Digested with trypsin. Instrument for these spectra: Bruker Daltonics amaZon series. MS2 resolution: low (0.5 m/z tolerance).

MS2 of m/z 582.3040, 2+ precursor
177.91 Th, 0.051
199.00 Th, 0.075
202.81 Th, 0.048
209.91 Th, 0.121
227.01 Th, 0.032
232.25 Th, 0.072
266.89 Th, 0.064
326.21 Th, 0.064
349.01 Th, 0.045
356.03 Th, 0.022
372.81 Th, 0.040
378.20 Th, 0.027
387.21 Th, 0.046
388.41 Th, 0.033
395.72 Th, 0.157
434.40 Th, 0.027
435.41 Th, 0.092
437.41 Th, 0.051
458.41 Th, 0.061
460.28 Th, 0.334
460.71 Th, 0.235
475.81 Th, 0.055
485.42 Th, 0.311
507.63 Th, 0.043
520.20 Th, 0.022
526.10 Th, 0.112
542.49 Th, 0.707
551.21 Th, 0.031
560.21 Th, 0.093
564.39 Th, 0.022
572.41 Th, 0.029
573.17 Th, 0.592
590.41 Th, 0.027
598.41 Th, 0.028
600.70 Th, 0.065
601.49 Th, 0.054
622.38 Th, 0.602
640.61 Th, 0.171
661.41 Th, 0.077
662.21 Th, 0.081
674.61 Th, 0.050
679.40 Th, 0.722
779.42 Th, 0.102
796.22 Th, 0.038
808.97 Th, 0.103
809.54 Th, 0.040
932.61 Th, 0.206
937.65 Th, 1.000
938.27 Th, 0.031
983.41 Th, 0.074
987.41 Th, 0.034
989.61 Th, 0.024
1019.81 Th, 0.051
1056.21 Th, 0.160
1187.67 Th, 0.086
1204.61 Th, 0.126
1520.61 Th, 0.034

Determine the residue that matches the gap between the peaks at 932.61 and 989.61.
The gap equals 57.00 and corresponds to glycine (G), which has a residue mass of 57.02.

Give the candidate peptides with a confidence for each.
IIEEHGPGVGR
Confidence: very high

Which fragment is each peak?
y2 232.25; y6 542.49; y7 679.40; y9 937.65; y10 2+ 526.10; b5 622.38; b9 932.61; b10 989.61; y8-H2O 2+ 395.72; y9-H2O 2+ 460.28; y5 or b4 485.42; precursor-H2O 2+ 573.17

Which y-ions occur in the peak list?
y2, y6, y7, y9 and y10.

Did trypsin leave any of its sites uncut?
Missed sites: 0.

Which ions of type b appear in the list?
b5, b9 and b10.

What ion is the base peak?
You are looking at y9 at m/z 937.65, which corresponds to the last 9 residues (EEHGPGVGR), charge 1+.